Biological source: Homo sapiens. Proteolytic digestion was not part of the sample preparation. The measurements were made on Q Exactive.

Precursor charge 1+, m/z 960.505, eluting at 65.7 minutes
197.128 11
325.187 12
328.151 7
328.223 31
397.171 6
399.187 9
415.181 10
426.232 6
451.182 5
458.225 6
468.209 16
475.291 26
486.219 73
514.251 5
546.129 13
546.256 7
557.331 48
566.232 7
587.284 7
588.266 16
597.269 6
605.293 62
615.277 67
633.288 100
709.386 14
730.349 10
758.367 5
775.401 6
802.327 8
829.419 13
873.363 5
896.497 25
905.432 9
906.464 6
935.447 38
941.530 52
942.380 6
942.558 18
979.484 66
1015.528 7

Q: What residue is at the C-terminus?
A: L/I, leucine or isoleucine.

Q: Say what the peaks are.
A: y(3) +PVL 328.223, y(4) +F 475.291, b(4) 415.181, b(5) +A 486.219, b(6) +F 633.288, b(4)-H2O 397.171, b(5)-H2O 468.209, b(6)-H2O 615.277, a(5) 458.225, a(6) 605.293, PV internal 197.128, PTE internal 328.151, PTEA internal 399.187, PTEAF internal 546.256

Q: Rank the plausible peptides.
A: SPTEAFPVL (high, 99%)

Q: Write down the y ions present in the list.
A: y3 and y4.